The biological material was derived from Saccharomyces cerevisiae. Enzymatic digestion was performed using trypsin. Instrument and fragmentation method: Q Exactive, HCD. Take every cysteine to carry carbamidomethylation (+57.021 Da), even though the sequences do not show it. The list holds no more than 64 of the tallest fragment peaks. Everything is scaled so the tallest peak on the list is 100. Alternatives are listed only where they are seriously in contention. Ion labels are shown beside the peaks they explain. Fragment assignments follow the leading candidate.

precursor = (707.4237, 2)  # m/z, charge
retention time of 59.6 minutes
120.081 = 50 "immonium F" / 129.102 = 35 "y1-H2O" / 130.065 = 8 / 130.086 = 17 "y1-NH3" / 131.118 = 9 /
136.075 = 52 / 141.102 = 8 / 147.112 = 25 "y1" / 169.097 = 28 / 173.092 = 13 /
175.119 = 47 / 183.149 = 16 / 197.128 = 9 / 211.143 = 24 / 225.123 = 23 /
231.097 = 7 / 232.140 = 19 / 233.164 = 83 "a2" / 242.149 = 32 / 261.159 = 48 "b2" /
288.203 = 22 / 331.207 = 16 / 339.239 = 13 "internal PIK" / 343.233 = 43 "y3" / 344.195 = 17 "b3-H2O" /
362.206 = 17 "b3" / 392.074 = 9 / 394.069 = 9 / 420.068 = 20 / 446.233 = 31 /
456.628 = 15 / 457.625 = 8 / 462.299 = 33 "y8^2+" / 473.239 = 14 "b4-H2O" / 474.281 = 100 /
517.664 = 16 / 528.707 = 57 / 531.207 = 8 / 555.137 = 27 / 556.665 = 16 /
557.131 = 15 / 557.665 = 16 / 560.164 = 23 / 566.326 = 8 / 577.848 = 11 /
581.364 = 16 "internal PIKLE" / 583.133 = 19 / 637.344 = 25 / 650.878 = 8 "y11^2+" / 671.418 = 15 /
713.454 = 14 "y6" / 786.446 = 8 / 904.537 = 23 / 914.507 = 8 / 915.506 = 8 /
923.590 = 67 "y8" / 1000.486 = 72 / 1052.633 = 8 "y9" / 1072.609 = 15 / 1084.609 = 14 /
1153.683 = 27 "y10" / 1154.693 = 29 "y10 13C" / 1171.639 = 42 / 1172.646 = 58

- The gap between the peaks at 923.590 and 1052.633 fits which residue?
  The distance between the peaks is 129.043, which fits the residue mass of glutamate (E), 129.043.

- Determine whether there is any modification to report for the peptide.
  No reportable modification.

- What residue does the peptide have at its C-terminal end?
  K, that is, lysine.

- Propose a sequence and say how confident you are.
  {"LFTEPIKLEPVK": 0.99}

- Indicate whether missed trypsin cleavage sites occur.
  1, on the C-terminal side of K7.

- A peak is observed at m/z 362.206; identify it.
  The identity of the m/z 362.206 peak is b3: the first 3 residues (LFT), charge 1+.

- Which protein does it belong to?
  Nucleoporin POM152 (POM152, P39685), residues 698 to 709.

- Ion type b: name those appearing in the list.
  b2 and b3.